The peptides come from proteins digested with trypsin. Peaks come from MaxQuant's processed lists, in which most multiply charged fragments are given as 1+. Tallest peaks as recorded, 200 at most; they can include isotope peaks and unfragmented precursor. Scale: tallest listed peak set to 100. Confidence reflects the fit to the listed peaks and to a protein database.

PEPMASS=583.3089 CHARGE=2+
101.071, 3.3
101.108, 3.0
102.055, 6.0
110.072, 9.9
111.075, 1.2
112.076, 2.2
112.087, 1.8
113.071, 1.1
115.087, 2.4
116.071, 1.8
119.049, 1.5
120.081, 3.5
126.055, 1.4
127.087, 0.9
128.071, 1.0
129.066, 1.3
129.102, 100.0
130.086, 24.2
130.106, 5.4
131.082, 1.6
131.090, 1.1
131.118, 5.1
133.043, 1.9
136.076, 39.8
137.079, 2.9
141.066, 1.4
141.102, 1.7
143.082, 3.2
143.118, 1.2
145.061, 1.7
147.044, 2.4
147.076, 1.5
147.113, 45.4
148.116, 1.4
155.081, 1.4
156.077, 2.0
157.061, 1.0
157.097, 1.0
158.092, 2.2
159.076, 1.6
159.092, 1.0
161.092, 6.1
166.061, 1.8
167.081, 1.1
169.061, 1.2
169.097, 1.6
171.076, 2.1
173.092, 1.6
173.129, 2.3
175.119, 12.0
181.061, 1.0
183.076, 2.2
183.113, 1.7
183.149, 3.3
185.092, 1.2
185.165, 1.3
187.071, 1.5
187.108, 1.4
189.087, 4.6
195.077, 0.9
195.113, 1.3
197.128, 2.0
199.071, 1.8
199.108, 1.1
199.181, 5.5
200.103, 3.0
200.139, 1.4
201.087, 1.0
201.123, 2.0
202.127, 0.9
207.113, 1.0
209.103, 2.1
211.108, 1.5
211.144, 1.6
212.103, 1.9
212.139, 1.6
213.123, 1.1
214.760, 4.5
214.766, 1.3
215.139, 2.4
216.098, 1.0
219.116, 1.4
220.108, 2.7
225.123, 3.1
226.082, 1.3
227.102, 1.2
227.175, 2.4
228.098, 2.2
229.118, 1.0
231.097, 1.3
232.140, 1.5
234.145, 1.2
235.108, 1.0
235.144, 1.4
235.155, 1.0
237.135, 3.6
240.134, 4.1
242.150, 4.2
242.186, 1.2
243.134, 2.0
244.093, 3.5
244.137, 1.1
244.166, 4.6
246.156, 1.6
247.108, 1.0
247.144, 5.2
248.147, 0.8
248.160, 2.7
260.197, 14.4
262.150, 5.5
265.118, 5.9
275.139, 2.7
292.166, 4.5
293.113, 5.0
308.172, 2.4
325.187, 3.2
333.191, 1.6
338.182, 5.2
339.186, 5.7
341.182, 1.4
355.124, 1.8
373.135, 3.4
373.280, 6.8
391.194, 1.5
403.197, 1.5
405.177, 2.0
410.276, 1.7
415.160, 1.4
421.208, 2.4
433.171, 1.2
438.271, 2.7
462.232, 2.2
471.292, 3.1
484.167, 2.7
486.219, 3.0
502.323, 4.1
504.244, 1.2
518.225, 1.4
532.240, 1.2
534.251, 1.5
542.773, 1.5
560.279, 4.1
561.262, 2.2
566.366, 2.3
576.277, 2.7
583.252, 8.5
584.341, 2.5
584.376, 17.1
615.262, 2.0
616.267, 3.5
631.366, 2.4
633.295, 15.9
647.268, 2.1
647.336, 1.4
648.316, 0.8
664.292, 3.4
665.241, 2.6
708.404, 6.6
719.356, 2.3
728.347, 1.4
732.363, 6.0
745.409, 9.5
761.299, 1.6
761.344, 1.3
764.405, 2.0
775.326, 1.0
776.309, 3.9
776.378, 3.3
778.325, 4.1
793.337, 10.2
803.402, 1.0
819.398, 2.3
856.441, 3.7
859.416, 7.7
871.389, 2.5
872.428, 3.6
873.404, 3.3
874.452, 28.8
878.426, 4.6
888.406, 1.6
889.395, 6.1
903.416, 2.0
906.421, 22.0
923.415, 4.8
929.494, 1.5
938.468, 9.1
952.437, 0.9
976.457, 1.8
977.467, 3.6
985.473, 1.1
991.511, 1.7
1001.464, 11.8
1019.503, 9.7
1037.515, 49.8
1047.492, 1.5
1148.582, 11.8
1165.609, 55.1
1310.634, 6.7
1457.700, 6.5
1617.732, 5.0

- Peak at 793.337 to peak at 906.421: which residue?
  The spacing comes out at 113.084. That corresponds to leucine or isoleucine (L/I), residue mass 113.084.

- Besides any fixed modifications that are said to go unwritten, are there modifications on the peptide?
  Nope.

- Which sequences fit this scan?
  KYENEELIK
Confidence: 0.99

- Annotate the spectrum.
  101.108 a1
102.055 imm(E)
129.102 y1-H2O
130.086 y1-NH3
130.106 y1-H2O isotope
131.090 y1-NH3 isotope
136.076 imm(Y)
137.079 imm(Y) isotope
147.113 y1
148.116 y1 isotope
242.186 y2-H2O
260.197 y2
275.139 b2-NH3
292.166 b2
355.124 internal-ENE-H2O
373.135 internal-ENE
373.280 y3
403.197 b3-H2O
421.208 b3
486.219 internal-NEEL
502.323 y4
518.225 b4-NH3
631.366 y5
647.268 b5-NH3
664.292 b5
745.409 y6
775.326 b6-H2O
776.309 b6-NH3
793.337 b6
856.441 y7-H2O
874.452 y7
878.426 a7
888.406 b7-H2O
889.395 b7-NH3
906.421 b7
991.511 a8
1019.503 b8
1037.515 y8
1165.609 precursor